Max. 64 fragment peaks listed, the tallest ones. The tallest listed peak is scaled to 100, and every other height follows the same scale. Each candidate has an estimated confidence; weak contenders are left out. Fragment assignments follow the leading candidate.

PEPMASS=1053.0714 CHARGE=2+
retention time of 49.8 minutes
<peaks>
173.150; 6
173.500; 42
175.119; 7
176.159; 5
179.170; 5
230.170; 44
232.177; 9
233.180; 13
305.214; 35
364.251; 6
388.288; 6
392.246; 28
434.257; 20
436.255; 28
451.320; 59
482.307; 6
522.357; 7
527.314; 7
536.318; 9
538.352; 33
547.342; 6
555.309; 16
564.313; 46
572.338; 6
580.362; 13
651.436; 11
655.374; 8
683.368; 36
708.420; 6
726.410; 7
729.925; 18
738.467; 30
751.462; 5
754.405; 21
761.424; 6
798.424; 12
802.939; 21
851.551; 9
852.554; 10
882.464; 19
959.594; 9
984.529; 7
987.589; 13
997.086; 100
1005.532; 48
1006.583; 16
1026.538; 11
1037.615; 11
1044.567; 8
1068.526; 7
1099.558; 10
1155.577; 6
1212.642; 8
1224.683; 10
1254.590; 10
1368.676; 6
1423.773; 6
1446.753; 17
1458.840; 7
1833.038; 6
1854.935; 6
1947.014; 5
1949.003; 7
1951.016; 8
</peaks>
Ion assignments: [(451.320, "y1"), (683.368, "b3"), (305.214, "whole tag"), (538.352, "y2"), (738.467, "y4"), (392.246, "b1"), (754.405, "b4"), (882.464, "b5"), (555.309, "b2"), (1037.615, "y7"), (651.436, "y3"), (1254.590, "b9"), (851.551, "y5"), (1044.567, "p-NH3++"), (655.374, "a3"), (1068.526, "b7"), (527.314, "a2"), (726.410, "a4"), (364.251, "a1")]
Call: [TMTpro]-SYQAQGEGEISLSK[TMTpro]
How sure: almost certain
Lower-ranked matches: none
PTMs: a TMTpro tag on the N-terminus and a TMTpro tag on K14; Chemical formula: C79[13C]14H151N19[15N]4O31; Precursor mass error: -0.7 ppm; Intensity explained: 35%; Protein's organism: Rattus norvegicus; Neutral mass: 2104.128 Da; Order not shown by the fragments: G6-E7, G8-E9

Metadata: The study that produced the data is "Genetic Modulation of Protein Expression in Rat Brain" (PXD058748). The sample was prepared from Rattus norvegicus. Experimental condition: material: whole brain. Enzyme used for proteolysis: trypsin. The peptide ions were fragmented by HCD; the mass spectrometer was Orbitrap Fusion.